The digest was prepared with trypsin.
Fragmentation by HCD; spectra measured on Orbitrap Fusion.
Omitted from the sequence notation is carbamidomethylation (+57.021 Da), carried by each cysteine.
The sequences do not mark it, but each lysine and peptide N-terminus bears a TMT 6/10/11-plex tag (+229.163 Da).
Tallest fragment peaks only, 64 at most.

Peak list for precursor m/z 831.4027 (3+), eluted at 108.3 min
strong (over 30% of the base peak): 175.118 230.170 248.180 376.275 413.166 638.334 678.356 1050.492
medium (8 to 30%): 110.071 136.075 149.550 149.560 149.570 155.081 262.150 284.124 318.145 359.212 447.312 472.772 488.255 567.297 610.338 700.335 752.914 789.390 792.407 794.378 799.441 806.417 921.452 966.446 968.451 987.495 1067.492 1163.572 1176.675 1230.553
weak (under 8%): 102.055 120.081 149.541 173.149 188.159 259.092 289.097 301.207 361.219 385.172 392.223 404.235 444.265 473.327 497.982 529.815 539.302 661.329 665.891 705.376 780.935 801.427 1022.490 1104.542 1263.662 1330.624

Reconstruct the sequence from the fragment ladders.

The uncharged mass of the precursor at m/z 831.4027 (3+) is 2491.186 Da.

With water plus a proton (19.018) as the starting point, the y ladder from the C-terminus reads:
y1 175.118: +156.100 = R
y2 262.150: +87.032 = S
y3 361.219: +99.069 = V
y 678.356: +317.137 = a gap that fits M + W (order open)
y 806.417: +128.061 = Q
y 966.446: +160.029 = C(+57.02)
y 1067.492: +101.046 = T
y 1230.553: +163.061 = Y
MH+ exceeds the last y ion by 1261.64, corresponding to a gap, not read here

b ions in order from the N-terminus, measured from a proton (1.007):
b2 404.235: +403.228 = tentatively S + S, after taking off the terminal +229.16
b3 567.297: +163.062 = Y
b4 638.334: +71.037 = A
b6 792.407: +154.073 = a gap that fits G + P (order open)
b7 921.452: +129.045 = E
b8 1050.492: +129.040 = E
b9 1163.572: +113.080 = L/I

Between the cleavages of b 1163.572 and y 1230.553, by the precursor mass: 99.08 = V

That gives {403.228}YA{154.073}EELVYTCQ{317.137}VSR; these steps do not settle the rest. Any L could be I.

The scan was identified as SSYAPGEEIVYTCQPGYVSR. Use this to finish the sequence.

The gap of 403.228 is (tmt)-SS, calculated 403.227.
The gap of 154.073 is PG, calculated 154.074.
The gap of 317.137 is PGY, calculated 317.138.
The whole peptide comes to 2491.189 Da, against 2491.186 measured.

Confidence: 0.99
Assigned peaks: 175.118 (y1); 262.150 (y2); 361.219 (y3); 678.356 (y6); 806.417 (y7); 966.446 (y8); 1067.492 (y9); 1230.553 (y10); 404.235 (b2); 567.297 (b3); 638.334 (b4); 792.407 (b6); 921.452 (b7); 1050.492 (b8); 1163.572 (b9); 661.329 (y6-NH3); 789.390 (y7-NH3); 539.302 (a3); 610.338 (a4); 155.081 (int(PG)); 259.092 (int(EE)); 284.124 (int(PGE)); 289.097 (int(CQ)); 318.145 (int(PGY)); 413.166 (int(PGEE)); 102.055 (Imm-E); 136.075 (Imm-Y); 230.170 (tag ion)